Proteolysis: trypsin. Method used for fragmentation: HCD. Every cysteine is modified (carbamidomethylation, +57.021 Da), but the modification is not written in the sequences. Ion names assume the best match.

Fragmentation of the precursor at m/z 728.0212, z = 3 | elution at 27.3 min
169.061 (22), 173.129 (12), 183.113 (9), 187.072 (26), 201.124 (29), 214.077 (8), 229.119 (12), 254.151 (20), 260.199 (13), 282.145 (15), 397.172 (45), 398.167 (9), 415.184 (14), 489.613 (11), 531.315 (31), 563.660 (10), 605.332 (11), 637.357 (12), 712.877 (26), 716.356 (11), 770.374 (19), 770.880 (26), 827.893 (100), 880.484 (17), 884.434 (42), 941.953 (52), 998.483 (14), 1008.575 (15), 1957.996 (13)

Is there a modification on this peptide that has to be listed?
The answer is no.

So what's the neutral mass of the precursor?
Computed: 2181.042 Da. Method: (m/z − 1.00728) × 3.

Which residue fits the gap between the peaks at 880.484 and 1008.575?
Peak-to-peak difference 128.091; matches lysine (K), residue mass 128.095.

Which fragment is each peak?
ion	m/z
b2-H2O	169.06
b2	187.07
int LD-CO	201.12
int LD	229.12
y2	260.20
b3-H2O	282.15
b4-H2O	397.17
b4	415.18
y5	637.36
y12^2	712.88
y13^2	770.37
y13^2 M+1	770.88
y14^2	827.89
y7	880.48
y15^2	884.43
y16^2	941.95
y17^2	998.48
y8	1008.58

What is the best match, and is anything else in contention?
EGLDIDDSEEAKKDFETLK
Conf.: secure
Alternatives: -